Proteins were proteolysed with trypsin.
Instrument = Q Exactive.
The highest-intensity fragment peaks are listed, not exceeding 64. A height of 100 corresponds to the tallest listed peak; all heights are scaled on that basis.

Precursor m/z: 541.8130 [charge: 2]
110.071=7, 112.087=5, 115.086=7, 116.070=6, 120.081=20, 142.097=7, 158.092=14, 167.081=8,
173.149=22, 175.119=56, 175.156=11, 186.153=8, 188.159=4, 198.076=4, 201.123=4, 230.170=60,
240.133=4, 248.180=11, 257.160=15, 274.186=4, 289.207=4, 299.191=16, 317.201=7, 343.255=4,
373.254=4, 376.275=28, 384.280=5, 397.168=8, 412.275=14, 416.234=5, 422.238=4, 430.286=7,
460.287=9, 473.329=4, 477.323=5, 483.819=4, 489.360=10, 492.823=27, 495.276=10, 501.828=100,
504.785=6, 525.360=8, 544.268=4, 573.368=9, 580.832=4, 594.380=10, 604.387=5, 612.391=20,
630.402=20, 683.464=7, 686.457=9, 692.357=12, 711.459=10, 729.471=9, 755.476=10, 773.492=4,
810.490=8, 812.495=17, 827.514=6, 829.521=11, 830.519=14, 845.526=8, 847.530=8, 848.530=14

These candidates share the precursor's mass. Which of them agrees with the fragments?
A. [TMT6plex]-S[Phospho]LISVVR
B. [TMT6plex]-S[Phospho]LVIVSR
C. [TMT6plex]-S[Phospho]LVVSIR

Best fit: A

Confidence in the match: confident, 99%
Explained peaks:
* 112.09 = immonium R-NH3
* 158.09 = y(1)-NH3
* 175.12 = y(1)
* 230.17 = cleaved tag
* 257.16 = y(2)-NH3
* 274.19 = y(2)
* 373.25 = y(3)
* 397.17 = b(1)
* 412.28 = b(2)-H3PO4
* 460.29 = y(4)
* 492.82 = precursor-H3PO4^2
* 525.36 = b(3)-H3PO4
* 573.37 = y(5)
* 612.39 = b(4)-H3PO4
* 686.46 = y(6)
* 692.36 = b(4)-H2O
* 711.46 = b(5)-H3PO4